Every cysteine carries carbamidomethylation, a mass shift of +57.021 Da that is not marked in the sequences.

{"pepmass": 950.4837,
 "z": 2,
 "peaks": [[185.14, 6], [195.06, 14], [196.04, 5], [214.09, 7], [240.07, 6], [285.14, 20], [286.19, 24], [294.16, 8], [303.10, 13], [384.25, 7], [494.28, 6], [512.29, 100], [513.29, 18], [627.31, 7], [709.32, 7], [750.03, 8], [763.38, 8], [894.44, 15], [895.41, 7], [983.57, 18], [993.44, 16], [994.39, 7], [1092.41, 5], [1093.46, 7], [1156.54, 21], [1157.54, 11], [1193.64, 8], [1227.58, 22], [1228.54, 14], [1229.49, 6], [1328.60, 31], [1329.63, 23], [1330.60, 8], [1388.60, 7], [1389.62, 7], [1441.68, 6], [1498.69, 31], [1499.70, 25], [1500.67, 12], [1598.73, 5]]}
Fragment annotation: [(185.14, "y1"), (214.09, "b3-H2O"), (285.14, "b4-H2O"), (286.19, "y2"), (303.10, "b4"), (384.25, "b5-H2O"), (494.28, "y4-H2O"), (512.29, "y4"), (513.29, "y4 isotope"), (627.31, "y5"), (750.03, "y13++"), (763.38, "y6"), (894.44, "y7"), (895.41, "y7 isotope"), (993.44, "y8"), (994.39, "y8 isotope"), (1156.54, "y9"), (1157.54, "y9 isotope"), (1227.58, "y10"), (1228.54, "y10 isotope"), (1328.60, "y11"), (1329.63, "y11 isotope"), (1388.60, "b14"), (1389.62, "b14 isotope"), (1441.68, "y12"), (1498.69, "y13"), (1499.70, "y13 isotope")]
Proposed sequence: GSSAVGLTAYVMK[Label:13C(6)15N(2)]DPETR[Label:13C(6)15N(4)]
Confidence: confident, 99%
Precursor mass error: +0.1 ppm | Intensity explained: 81% | Bond coverage: 13 of 17 | Taxon: Homo sapiens | Precursor neutral mass: 1898.953 Da | Order taken from the database: G1-A4, P15-E16

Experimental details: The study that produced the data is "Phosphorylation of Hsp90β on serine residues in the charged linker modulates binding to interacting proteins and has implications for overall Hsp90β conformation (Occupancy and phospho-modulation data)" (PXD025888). The sample originates from Homo sapiens. Recorded on Orbitrap Fusion. Fragment m/z values are accurate only to about 0.5.